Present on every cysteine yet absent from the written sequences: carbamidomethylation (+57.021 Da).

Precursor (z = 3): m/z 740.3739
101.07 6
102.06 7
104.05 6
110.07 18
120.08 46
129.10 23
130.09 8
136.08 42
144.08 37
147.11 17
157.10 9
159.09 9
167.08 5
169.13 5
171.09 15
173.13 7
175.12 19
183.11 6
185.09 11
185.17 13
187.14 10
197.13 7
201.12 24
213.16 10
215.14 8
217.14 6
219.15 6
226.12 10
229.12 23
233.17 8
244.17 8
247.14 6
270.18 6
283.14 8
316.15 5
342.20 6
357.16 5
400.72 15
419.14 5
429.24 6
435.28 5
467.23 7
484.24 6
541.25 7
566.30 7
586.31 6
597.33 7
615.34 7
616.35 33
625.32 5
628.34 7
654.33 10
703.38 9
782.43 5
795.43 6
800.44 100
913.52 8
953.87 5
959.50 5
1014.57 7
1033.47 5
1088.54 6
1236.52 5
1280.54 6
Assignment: LDLSSVSSEDATTLPSPQMLK, confident, 99%
Mods: none
Calculated mass: 2218.1039 Da
Mass error: -1.8 ppm
Species: Homo sapiens
Stretches of unproven order: L1-D2, S5-V6, S7-D10, A11-T12, P17-L20
Fragment assignments:
ion	m/z
y1	147.11
y5	616.35
y6	703.38
y7	800.44
y7²⁺	400.72
y8	913.52
y9	1014.57
b2	229.12
b3	342.20
b4	429.24
b6	615.34
b10	1033.47
y1-H2O	129.10
y1-NH3	130.09
y7-H2O	782.43
b6-H2O	597.33
a2	201.12
internal DLS	316.15
internal PQM	357.16
internal SSED	419.14
internal PSPQM	541.25
internal PSPQML	654.33
Imm-Q	101.07
Imm-E	102.06
Imm-M	104.05

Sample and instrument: The origin of the sample is Homo sapiens. Sample conditions: material: bladder tissue; method: LC-MS/MS, Q Exactive HF. The proteins underwent trypsin digestion. The experiment used HCD for fragmentation.